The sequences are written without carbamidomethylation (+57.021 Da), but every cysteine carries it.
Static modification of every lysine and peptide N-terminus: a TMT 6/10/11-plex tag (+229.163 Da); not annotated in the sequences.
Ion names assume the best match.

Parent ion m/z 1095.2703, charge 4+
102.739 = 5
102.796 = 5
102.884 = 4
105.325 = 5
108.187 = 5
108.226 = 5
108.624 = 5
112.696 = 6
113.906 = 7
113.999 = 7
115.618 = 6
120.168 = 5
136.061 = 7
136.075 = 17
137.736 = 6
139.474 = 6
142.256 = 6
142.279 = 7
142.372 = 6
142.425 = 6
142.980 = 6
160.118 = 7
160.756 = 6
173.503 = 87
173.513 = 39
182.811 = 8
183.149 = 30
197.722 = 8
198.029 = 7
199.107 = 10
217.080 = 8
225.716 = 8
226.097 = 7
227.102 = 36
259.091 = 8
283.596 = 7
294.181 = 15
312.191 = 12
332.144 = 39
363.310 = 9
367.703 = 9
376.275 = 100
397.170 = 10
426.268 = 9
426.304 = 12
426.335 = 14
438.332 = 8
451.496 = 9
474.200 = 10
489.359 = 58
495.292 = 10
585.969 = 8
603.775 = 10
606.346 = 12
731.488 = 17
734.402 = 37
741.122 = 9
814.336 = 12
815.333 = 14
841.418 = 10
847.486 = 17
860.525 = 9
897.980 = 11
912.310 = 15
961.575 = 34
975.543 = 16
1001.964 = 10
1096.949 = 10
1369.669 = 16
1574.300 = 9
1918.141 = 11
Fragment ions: imm. Y = 136.075; y1 = 376.275; y2 = 489.359; b3 = 606.346; y4 = 731.488; b4 = 734.402; b5 = 847.486; y5 = 860.525; y6 = 961.575; b6 = 975.543
Leading candidate: TFQQIQEEEDDDYPGSYS[Phospho]PQDPSAGPLLTEELIK (0.40); or TFQQIQEEEDDDYPGSY[Phospho]SPQDPSAGPLLTEELIK (0.15); or TFQQIQEEEDDDY[Phospho]PGSYSPQDPSAGPLLTEELIK (0.15); or TFQQIQEEEDDDYPGS[Phospho]YSPQDPSAGPLLTEELIK (0.10)
Too few site-determining ions to place the modification firmly.

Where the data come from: In terms of species, the sample is from Homo sapiens. Digestion was done with trypsin. Run on LTQ Orbitrap, fragmented with HCD.